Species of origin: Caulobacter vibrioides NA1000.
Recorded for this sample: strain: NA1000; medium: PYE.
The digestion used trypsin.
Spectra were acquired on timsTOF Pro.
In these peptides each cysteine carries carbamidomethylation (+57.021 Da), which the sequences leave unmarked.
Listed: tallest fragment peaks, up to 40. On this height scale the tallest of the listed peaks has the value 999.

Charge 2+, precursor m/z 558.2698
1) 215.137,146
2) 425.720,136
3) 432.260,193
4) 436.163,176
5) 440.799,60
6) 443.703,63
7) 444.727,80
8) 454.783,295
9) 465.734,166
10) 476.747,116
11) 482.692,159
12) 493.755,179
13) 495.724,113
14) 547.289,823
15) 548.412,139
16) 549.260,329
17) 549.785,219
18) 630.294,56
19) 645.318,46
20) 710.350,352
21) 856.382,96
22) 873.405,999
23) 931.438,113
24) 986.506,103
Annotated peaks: 215.137 a2, 432.260 y3, 493.755 y7++, 547.289 y4, 710.350 y5, 856.382 y6-NH3, 873.405 y6, 986.506 y7
Matches:
1. ELYYDKER	0.99
Monoisotopic mass: 1114.5295 Da
Intensity explained: 56%
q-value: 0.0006
Taxon: Caulobacter vibrioides
Neutral mass: 1114.525 Da
Order taken from the database: K6-R8